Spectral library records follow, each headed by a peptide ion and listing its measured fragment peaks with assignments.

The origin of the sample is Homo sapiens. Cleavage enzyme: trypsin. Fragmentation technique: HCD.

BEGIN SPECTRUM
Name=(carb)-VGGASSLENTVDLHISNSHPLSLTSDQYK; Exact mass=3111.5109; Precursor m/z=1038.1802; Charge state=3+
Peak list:
(129.102 9) y1-18
(136.076 7) imm Y
(143.082 11) b1
(147.113 9) y1
(156.077 13)
(157.097 7)
(186.124 25)
(200.103 21) b2
(201.124 7)
(202.082 15)
(214.119 42)
(216.098 7) int. GAS
(226.118 19)
(227.114 10)
(254.150 6)
(257.125 70) b3
(270.145 8)
(273.120 12) int. GGAS
(287.171 12)
(297.156 30) int. NTV-18
(298.176 6) int. PLS
(310.176 11) y2
(311.135 8)
(315.166 36) int. NTV
(327.203 35)
(328.161 44) b4
(339.203 25)
(342.203 10)
(366.178 8) int. DLH
(397.183 6) b5-18
(410.278 9)
(415.193 9) b5
(420.224 12) y3-18
(421.209 10) y3-17
(438.235 14) y3
(438.271 20)
(440.288 6)
(454.230 13)
(466.205 13)
(473.235 6)
(484.216 12) b6-18
(553.300 7)
(555.315 6)
(602.280 7)
(640.296 10) y5
(651.383 6)
(687.282 7)
(714.368 7)
(740.300 6)
(741.342 21) y6
(758.316 20)
(789.390 10)
(809.388 7)
(838.506 7)
(854.426 10) y7
(857.384 20)
(863.117 24)
(893.515 6)
(895.779 15)
(900.440 10)
(905.443 7) y16-17^2+
(913.955 19) y16^2+
(923.469 8)
(928.422 10)
(941.454 22) y8
(970.499 17) y17^2+
(1006.206 6)
(1020.506 6)
(1028.011 12) y18^2+
(1054.543 9) y9
(1065.484 7)
(1077.548 11) y19^2+
(1083.488 100)
(1096.530 7)
(1128.064 11) y20^2+
(1151.595 64) y10
(1176.583 11) y21-17^2+
(1182.560 11)
(1185.090 13) y21^2+
(1189.114 7)
(1241.109 13) y22-17^2+
(1249.608 15) y22^2+
(1285.663 13)
(1288.648 11) y11
(1294.170 26)
(1306.659 9)
(1334.656 6)
(1343.163 19)
(1350.174 12)
(1351.222 7)
(1393.194 9) y25^2+
(1399.721 6)
(1477.233 6)
(1520.753 23)
(1559.757 7)
(1576.760 26) y14
(1636.788 8)
(1672.828 6) y15-17
(1689.849 11) y15
(1827.933 8)
END SPECTRUM
Chance of being right: 0.99